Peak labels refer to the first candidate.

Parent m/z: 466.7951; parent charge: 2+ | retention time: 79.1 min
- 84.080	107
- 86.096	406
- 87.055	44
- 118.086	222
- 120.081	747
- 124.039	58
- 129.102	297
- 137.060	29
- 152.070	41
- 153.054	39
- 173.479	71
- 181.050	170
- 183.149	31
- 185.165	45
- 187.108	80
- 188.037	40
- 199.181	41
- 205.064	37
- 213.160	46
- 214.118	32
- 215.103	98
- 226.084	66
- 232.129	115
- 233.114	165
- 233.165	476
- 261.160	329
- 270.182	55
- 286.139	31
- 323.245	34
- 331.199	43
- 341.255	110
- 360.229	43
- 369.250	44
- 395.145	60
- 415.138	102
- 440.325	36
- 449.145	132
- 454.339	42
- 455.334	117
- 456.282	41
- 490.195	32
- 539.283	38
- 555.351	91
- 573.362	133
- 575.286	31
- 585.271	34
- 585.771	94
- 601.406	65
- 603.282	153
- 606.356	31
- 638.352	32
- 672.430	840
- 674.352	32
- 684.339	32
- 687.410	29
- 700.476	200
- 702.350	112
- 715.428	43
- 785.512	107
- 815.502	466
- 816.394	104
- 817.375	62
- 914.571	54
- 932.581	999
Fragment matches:
| m/z | ion |
|---|---|
| 118.086 | y1 |
| 233.114 | y2 |
| 573.362 | y5 |
| 672.430 | y6 |
| 785.512 | y7 |
| 261.160 | b2 |
| 360.229 | b3 |
| 601.406 | b5 |
| 700.476 | b6 |
| 815.502 | b7 |
| 215.103 | y2-H2O |
| 555.351 | y5-H2O |
| 233.165 | a2 |
| 932.581 | parent |
| 185.165 | internal-LV-CO |
| 213.160 | internal-LV |
| 341.255 | internal-LVK |
| 440.325 | internal-VKIV |
| 454.339 | internal-LVKI |
| 456.282 | internal-KIVD |
| 84.080 | Imm-K-NH3 |
| 86.096 | Imm-L/I |
| 120.081 | Imm-F |
First choice: FLVKIVDV
Match probability: 99%
Mods: none
Molecular formula: C46H77N9O11
Explained intensity: 68%
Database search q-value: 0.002
From protein: WD repeat and HMG-box DNA-binding protein 1 (WDHD1, O75717)
Position in protein: 116-123
Organism: Homo sapiens
Measured neutral mass: 931.576 Da
Likely co-fragmented peptide: GM[+15.9949]LDGLVNV, 2+, precursor 467.24. Ions: b2 205.064, y2 232.129, y3 331.199, b5 490.195, b6 603.282, b7 702.350, b8 816.394

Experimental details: In terms of species, the sample is from Homo sapiens. The sample: run type: fraction series; strain: SK-N-MC expressing HLA-A*02:01; material: cells; health: Ewing sarcoma; treatment: untreated; extract: HLA class I peptides (bb7.2 immunoprecipitation); fraction: 10. No protease digestion was performed before the peptides were measured. These spectra were measured on Orbitrap Fusion.